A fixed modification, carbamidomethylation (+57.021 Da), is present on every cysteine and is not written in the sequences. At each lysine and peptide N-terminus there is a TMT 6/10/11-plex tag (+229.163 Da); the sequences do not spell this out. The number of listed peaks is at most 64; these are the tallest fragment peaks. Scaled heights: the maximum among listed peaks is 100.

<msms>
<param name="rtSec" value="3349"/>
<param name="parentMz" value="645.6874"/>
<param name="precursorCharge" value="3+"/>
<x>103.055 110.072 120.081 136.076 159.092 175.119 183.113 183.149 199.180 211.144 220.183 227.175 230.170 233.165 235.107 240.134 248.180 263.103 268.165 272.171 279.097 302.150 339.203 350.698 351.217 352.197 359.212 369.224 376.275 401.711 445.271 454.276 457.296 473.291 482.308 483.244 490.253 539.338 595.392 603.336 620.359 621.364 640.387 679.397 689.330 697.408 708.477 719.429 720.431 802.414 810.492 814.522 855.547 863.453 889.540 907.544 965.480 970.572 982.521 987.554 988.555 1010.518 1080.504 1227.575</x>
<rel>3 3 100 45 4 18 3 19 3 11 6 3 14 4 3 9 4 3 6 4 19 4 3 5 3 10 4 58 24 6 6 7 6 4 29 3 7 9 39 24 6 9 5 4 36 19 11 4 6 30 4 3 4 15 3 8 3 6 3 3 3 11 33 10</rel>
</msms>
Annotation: 175.119 y1, 272.171 y2, 369.224 y3, 482.308 y4, 595.392 y5, 708.477 y6, 855.547 y7, 970.572 y8, 359.212 b1, 689.330 b5, 802.414 b6, 965.480 b7, 1080.504 b8, 1227.575 b9, 352.197 y3-NH3, 183.149 int. IP-CO, 199.180 int. IL-CO, 211.144 int. IP, 227.175 int. IL, 235.107 int. DF-CO, 263.103 int. DF, 279.097 int. YD, 120.081 Imm-F, 136.076 Imm-Y, 230.170 tag ion
Candidate sequences:
#1 ETGGDIYDFILIPPR, very strong, 99%
Chemical formula: C87[13C]4H140N19[15N]O26; Calculated mass: 1934.0352 Da; Mass error: +2.7 ppm; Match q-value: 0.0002; Observed mass: 1934.040 Da

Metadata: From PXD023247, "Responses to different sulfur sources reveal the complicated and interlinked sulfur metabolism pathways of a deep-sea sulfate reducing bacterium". Taxon: Oceanidesulfovibrio marinus. The protein sample was treated with trypsin for digestion. The spectra come from Q Exactive Plus, and fragmentation was by HCD.